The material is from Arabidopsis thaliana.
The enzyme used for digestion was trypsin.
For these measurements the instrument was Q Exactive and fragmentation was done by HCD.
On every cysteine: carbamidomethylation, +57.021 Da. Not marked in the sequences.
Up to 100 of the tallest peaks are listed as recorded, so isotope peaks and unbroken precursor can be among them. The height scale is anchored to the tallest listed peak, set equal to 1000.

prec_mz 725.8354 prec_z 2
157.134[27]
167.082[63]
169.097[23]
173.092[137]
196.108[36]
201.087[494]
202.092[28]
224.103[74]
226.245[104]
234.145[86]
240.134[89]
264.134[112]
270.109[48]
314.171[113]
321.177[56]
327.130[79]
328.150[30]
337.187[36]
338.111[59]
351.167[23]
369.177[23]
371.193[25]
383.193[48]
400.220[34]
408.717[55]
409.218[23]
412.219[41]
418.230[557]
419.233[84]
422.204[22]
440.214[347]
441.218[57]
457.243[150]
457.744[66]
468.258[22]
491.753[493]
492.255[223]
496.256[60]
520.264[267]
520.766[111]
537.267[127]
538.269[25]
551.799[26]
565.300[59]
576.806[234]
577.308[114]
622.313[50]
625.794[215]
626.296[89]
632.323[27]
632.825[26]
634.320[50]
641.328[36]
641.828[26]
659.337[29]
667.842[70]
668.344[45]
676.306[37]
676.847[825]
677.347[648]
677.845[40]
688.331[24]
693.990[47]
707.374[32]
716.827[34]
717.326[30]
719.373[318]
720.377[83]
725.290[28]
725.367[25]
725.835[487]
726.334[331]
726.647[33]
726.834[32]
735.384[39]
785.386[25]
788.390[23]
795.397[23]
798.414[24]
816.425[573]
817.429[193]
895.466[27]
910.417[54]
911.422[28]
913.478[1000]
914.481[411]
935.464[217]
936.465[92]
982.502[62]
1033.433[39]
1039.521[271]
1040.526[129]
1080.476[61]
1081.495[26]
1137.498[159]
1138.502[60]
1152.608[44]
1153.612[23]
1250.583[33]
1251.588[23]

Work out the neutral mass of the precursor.
It is 1449.656 Da, since (m/z − 1.00728) × 2 gives that value.

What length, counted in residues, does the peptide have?
The peptide is 14 residues long.

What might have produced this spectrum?
AELGS[Phospho]PPPGFPSSK [very strong]

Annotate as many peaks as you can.
173.092: a2; 201.087: b2; 202.092: b2 iso1; 234.145: y2; 314.171: b3; 321.177: y3; 338.111: LGS[Phospho] internal; 371.193: b4; 400.220: y4-18; 408.717: y8(2+); 409.218: y8(2+) iso1; 418.230: y4; 419.233: y4 iso1; 440.214: b5-98; 441.218: b5-98 iso1; 457.243: y9(2+); 457.744: y9(2+) iso1; 491.753: y10-98(2+); 492.255: y10-98(2+) iso1; 496.256: PPPGF internal; 520.264: y11-98(2+); 520.766: y11-98(2+) iso1; 537.267: b6-98; 538.269: b6-98 iso1; 565.300: y5; 576.806: y12-98(2+); 577.308: y12-98(2+) iso1; 625.794: y12(2+); 626.296: y12(2+) iso1; 634.320: b7-98; 641.328: y13-98(2+); 641.828: y13-98(2+) iso1; 676.847: prec-98(2+); 677.347: prec-98(2+) iso1; 677.845: prec-98(2+) iso2; 716.827: prec-18(2+); 717.326: prec-18(2+) iso1; 719.373: y7; 720.377: y7 iso1; 725.835: prec(2+); 726.334: prec(2+) iso1; 726.834: prec(2+) iso2; 788.390: b9-98; 798.414: y8-18; 816.425: y8; 817.429: y8 iso1; 895.466: y9-18; 913.478: y9; 914.481: y9 iso1; 935.464: b10-98; 936.465: b10-98 iso1; 982.502: y10-98; 1033.433: b10; 1039.521: y11-98; 1040.526: y11-98 iso1; 1080.476: y10; 1137.498: y11; 1138.502: y11 iso1; 1152.608: y12-98; 1153.612: y12-98 iso1; 1250.583: y12; 1251.588: y12 iso1

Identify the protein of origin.
UDP-glycosyltransferase 79B4 (UGT79B4, Q9LJA6), residues 149 to 162; number of other genes with the same peptide: 1.

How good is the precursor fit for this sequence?
The theoretical value, m/z 725.8343, yields a relative error of +1.5 ppm.